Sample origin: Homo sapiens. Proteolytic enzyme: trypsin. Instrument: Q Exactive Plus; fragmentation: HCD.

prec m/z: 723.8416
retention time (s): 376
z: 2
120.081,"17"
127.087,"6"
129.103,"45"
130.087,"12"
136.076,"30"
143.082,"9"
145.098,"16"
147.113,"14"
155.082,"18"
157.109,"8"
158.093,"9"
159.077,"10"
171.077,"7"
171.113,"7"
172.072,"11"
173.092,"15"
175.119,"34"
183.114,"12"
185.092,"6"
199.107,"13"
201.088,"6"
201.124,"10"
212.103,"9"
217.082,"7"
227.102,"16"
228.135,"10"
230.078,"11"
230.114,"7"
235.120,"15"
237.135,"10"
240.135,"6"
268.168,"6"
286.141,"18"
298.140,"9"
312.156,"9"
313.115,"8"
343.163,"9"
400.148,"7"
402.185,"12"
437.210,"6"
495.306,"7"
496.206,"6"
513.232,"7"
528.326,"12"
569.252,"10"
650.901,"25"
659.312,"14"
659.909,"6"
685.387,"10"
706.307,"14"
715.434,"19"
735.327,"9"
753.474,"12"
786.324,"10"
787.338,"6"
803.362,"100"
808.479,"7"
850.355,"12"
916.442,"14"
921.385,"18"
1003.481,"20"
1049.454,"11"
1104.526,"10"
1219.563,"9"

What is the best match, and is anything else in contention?
LNDTSLPHSC(cam)FR, 99%

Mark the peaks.
175.119 -> y1; 569.252 -> y4; 706.307 -> y5; 803.362 -> y6; 402.185 -> y6(2+); 916.442 -> y7; 1003.481 -> y8; 1104.526 -> y9; 1219.563 -> y10; 228.135 -> b2; 343.163 -> b3; 157.109 -> y1-H2O; 158.093 -> y1-NH3; 513.232 -> b5-H2O; 120.081 -> immonium F

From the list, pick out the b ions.
b2 and b3.

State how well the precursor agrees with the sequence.
Expected m/z 723.8434; deviation -2.4 ppm.

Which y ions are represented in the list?
y1, y4, y5, y6, y7, y8, y9 and y10.

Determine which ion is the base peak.
Assignment for m/z 803.362: y6, i.e. the last 6 residues (PHSCFR), charge 1+.